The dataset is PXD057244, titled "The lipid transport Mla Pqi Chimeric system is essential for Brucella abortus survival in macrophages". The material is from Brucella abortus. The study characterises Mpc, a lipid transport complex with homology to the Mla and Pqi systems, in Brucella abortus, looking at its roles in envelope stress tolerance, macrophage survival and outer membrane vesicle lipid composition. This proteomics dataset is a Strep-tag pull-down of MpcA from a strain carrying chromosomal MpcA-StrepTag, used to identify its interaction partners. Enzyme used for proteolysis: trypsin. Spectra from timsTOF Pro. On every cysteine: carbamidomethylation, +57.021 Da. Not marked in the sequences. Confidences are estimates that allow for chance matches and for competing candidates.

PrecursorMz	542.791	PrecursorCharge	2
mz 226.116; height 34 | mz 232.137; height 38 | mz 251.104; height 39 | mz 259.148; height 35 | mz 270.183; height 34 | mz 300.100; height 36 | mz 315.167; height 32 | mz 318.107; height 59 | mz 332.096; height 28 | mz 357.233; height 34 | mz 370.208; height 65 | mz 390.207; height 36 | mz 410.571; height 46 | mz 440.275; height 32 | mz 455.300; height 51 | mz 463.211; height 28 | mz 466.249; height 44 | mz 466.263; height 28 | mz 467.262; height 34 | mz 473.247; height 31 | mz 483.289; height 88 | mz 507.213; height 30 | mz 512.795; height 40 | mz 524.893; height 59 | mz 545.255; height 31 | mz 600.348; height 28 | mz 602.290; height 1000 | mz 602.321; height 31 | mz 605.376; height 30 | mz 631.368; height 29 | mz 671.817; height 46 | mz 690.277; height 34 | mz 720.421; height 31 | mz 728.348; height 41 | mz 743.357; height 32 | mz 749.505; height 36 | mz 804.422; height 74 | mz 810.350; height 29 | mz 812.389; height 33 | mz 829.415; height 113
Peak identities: [(232.137, "y2"), (390.207, "y4"), (602.290, "y6"), (829.415, "y8"), (370.208, "b4"), (483.289, "b5"), (812.389, "y8-NH3"), (466.263, "b5-NH3")]
Call: GVVNLPN(deam)GTGR [0.95]
Molecular formula: C45H77N15O16 | Monoisotopic mass: 1083.5673 Da | Bonds covered: 5 of 10 | Source protein: Large ribosomal subunit protein uL1 (rplA, Q57CP5) | Location: 61-71 | Taxon: Brucella abortus